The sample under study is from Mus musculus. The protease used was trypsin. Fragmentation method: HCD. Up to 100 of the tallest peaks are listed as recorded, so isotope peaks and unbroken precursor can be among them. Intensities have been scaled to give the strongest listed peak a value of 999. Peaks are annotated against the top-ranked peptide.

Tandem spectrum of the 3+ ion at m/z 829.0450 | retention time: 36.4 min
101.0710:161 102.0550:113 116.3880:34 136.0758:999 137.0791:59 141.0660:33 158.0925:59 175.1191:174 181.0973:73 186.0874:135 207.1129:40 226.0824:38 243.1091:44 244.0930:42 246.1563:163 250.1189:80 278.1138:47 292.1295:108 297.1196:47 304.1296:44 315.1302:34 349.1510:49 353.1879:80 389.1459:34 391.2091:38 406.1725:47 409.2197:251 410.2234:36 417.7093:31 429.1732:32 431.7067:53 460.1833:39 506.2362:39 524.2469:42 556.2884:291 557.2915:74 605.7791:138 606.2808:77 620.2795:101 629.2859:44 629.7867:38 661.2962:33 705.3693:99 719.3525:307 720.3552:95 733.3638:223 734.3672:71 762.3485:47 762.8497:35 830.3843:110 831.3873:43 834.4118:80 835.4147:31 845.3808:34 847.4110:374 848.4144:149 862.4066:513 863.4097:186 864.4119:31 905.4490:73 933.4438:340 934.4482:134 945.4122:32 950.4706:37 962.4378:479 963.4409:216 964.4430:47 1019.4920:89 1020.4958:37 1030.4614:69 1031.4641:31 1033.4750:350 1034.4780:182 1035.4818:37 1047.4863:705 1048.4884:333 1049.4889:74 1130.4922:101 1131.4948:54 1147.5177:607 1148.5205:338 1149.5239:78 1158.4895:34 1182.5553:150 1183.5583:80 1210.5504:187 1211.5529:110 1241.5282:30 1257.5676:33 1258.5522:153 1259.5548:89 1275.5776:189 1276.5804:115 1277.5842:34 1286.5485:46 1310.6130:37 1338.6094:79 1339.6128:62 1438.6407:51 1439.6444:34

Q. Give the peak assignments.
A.
ion	m/z
y1 +R	175.12
y2 +A	246.16
y3 +Y	409.22
y4 +F	556.29
y5 +Y	719.35
y6 +Q	847.41
y7 +D	962.44
y8 +A	1033.48
y9 +N	1147.52
y10 +Q	1275.58
y11 +Y	1438.64
b3 +AYR	391.21
b4 +D	506.24
b5 +N	620.28
b6 +L	733.36
b7 +E	862.41
b7^2	431.71
b8 +A	933.44
b9 +N	1047.49
b9^2	524.25
b10 +Y	1210.55
b10^2	605.78
b11 +Q	1338.61
b13^2 +NA	762.35
y1-NH3	158.09
y7-NH3	945.41
y9-NH3	1130.49
y10-H2O	1257.57
y10-NH3	1258.55
y10-H2O^2	629.29
b7-NH3	845.38
b9-NH3	1030.46
b11-NH3^2	661.30
a2	207.11
a6	705.37
a7	834.41
a8	905.45
a9	1019.49
a10	1182.56
a11	1310.61
AN internal	186.09
QN internal	243.11
DQ internal	244.09
NY-CO internal	250.12
NY internal	278.11
YQ internal	292.13
EAN-H2O internal	297.12
EAN internal	315.13
ANY internal	349.15
NYQ internal	406.17
QNAD internal	429.17
imm Q	101.07
imm E	102.06
imm Y	136.08
imm Y iso1	137.08
y3 iso1	410.22
y4 iso1	557.29
b10^2 iso1	606.28
y10-H2O^2 iso1	629.79
y5 iso1	720.36
b6 iso1	734.37
b13^2 iso1	762.85
a7 iso1	835.41
y6 iso1	848.41
b7 iso1	863.41
b7 iso2	864.41
b8 iso1	934.45
y7 iso1	963.44
y7 iso2	964.44
a9 iso1	1020.50
b9-NH3 iso1	1031.46
y8 iso1	1034.48
y8 iso2	1035.48
b9 iso1	1048.49
b9 iso2	1049.49
y9-NH3 iso1	1131.49
y9 iso1	1148.52
y9 iso2	1149.52
a10 iso1	1183.56
b10 iso1	1211.55
y10-NH3 iso1	1259.55
y10 iso1	1276.58
y10 iso2	1277.58
b11 iso1	1339.61
y11 iso1	1439.64

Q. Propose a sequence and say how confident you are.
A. AYRDNLEANYQNADQYFYAR - 99%

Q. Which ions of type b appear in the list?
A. b3, b4, b5, b6, b7, b8, b9, b10, b11 and b13.

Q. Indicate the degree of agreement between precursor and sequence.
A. Using the theoretical m/z of 829.0438, one obtains an error of +1.5 ppm.